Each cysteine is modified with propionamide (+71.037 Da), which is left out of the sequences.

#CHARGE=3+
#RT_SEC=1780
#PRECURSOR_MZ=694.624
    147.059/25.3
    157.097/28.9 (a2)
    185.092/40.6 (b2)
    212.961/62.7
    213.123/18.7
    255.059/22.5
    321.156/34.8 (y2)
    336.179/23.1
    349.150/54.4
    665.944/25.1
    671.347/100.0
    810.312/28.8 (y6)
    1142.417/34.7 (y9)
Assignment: SPTSETHSICSACDEACK - 60%
Measured neutral mass: 2080.850 Da

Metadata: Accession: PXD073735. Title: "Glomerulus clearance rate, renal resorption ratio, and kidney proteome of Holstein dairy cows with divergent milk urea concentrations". Source species: Bos taurus. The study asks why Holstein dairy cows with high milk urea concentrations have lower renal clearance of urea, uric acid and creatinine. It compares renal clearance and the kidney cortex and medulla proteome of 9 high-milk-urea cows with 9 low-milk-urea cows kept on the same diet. Experimental condition: strain: German Holstein; material: kidney cortex and medulla; medium: total mixed ration, 15% crude protein. Peptides were produced with trypsin as the protease. Data were collected on Q Exactive HF.